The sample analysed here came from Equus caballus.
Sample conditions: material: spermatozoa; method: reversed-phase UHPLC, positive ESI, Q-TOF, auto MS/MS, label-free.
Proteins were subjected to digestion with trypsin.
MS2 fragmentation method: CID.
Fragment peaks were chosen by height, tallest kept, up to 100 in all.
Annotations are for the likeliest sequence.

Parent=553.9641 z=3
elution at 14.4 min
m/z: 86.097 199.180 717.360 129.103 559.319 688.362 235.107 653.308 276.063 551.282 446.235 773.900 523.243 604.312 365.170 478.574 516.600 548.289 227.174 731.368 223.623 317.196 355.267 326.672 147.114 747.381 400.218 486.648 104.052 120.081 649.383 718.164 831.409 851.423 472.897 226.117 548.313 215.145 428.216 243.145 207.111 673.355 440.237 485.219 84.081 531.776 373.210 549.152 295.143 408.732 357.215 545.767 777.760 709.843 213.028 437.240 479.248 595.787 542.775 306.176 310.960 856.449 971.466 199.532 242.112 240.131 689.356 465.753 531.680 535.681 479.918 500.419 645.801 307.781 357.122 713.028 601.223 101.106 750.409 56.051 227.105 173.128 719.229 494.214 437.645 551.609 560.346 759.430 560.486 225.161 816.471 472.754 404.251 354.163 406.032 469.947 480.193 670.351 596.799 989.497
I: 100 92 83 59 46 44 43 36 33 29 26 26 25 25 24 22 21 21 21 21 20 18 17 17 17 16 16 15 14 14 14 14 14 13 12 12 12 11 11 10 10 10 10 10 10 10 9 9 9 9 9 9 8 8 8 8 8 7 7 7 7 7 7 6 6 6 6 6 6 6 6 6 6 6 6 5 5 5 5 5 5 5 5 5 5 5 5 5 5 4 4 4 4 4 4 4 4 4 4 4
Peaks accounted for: 317.20 [y3] | 446.24 [y4] | 223.62 [y4++] | 559.32 [y5] | 688.36 [y6] | 816.47 [y7] | 408.73 [y7++] | 465.75 [y8++] | 595.79 [y10++] | 653.31 [y11++] | 717.36 [y12++] | 478.57 [y12+++] | 773.90 [y13++] | 227.17 [b2] | 355.27 [b3] | 551.28 [b9++] | 670.35 [y6-H2O] | 400.22 [y7-NH3++] | 542.78 [b9-NH3++] | 199.18 [a2] | 548.29 [parent-NH3+++] | 243.15 [int(NK)] | 357.22 [int(LKD)] | 84.08 [K-NH3 immonium] | 86.10 [L/I immonium] | 101.11 [K immonium] | 104.05 [M immonium]
Leading candidate: ILKDEMNKEIEAAR, 0.99
Mods: none
Neutral mass: 1658.870 Da
Order not shown by the fragments: E5-M6, A12-R14